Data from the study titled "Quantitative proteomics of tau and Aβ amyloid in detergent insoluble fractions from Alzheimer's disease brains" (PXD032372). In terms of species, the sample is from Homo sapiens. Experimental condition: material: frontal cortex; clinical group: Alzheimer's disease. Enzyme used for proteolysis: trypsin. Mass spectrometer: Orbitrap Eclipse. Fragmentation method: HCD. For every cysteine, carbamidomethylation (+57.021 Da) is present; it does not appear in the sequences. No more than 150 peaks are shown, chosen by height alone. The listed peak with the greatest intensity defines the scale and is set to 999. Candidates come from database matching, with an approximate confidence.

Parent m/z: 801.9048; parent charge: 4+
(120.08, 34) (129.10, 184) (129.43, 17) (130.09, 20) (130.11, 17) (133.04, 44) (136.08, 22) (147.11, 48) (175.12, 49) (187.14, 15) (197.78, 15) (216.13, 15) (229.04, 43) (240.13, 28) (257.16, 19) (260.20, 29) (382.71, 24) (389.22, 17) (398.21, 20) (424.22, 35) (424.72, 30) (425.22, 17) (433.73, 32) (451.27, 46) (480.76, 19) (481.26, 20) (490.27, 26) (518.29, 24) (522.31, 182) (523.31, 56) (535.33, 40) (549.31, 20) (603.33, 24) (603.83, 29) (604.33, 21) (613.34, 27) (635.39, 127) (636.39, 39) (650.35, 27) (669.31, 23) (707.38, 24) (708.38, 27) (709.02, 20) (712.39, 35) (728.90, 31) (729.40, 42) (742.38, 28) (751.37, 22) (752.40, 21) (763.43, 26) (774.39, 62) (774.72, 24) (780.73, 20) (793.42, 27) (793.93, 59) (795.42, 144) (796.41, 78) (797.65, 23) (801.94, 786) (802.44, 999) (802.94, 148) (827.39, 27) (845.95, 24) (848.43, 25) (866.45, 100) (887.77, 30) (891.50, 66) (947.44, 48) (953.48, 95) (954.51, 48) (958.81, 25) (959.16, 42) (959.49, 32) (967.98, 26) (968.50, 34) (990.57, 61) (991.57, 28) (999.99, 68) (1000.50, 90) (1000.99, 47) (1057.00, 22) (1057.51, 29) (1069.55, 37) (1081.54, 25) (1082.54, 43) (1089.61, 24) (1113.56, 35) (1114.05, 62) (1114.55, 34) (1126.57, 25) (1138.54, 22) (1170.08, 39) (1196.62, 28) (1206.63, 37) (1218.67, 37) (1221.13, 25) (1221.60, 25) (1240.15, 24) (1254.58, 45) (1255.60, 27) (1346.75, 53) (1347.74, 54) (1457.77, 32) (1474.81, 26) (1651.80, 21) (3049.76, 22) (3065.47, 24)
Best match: N(deam)SKPVHTTILNPHIHLM(ox)GDESACIAYIR [moderate]
Identified fragments:
ion	m/z
imm C(cam)	133.04
imm Y	136.08
y1	175.12
y6²⁺	398.21
b8-NH3²⁺	425.22
y7²⁺	433.73
y3	451.27
b9-H2O²⁺	481.26
b9²⁺	490.27
y4	522.31
y4 13C	523.31
b11²⁺	603.83
b11²⁺ 13C	604.33
y5	635.39
y5 13C	636.39
b19³⁺	708.38
b20³⁺	751.37
y6	795.42
parent-NH3⁴⁺	797.65
b15²⁺	845.95
b8-H2O	848.43
b8	866.45
y8	953.48
y25³⁺	958.81
y25³⁺ 13C	959.16
y25³⁺ 13C2	959.49
y17-CH4SO²⁺	967.98
y17²⁺	999.99
y17²⁺ 13C	1000.50
y18²⁺	1057.00
y9	1082.54
y19²⁺	1113.56
y19²⁺ 13C	1114.05
y19²⁺ 13C2	1114.55
b20²⁺	1126.57
b21²⁺	1170.08
b11	1206.63
y11	1254.58